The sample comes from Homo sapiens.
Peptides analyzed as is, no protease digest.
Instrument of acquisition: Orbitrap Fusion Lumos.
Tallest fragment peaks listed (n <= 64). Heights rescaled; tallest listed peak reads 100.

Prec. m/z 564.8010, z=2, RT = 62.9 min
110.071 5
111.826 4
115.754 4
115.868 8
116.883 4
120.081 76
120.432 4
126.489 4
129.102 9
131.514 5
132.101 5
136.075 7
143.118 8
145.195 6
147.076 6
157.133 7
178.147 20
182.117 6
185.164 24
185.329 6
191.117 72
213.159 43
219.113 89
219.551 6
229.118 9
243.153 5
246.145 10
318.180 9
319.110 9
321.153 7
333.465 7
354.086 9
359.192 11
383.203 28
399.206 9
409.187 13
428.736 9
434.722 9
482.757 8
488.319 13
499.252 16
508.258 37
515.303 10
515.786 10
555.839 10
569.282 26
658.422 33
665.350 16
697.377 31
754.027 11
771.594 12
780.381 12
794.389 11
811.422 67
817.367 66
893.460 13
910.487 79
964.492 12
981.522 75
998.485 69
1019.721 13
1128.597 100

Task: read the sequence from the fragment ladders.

Precursor m/z 564.8010, charge 2+, neutral mass 1127.587 Da.

y-ion series, C-terminus onward, starting at 19.018 (water plus a proton):
y1 132.101: +113.083 = L/I
y2 246.145: +114.044 = N
y3 383.203: +137.058 = H
y4 569.282: +186.079 = W
y5 697.377: +128.095 = K
y6 811.422: +114.045 = N
y7 910.487: +99.065 = V
y8 981.522: +71.035 = A
From the final y ion to the full peptide (MH+): 147.07 = F

The b series is read from the N-terminus and starts from a proton (1.007):
b2 219.113: +218.106 = maybe A + F; order not shown
b3 318.180: +99.067 = V

We match the spectrum to FAVNKWHNL, calculated mass 1127.588 Da. Telling L from I takes more than these masses.

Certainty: 99%
Fragment ions: 132.101 y1 +L; 246.145 y2 +N; 383.203 y3 +H; 569.282 y4 +W; 697.377 y5 +K; 811.422 y6 +N; 910.487 y7 +V; 981.522 y8 +A; 219.113 b2 +FA; 318.180 b3 +V; 499.252 b8^2+; 229.118 y2-NH3; 794.389 y6-NH3; 893.460 y7-NH3; 964.492 y8-NH3; 482.757 y8-NH3^2+; 191.117 a2; 1128.597 parent; 110.071 imm. H; 120.081 imm. F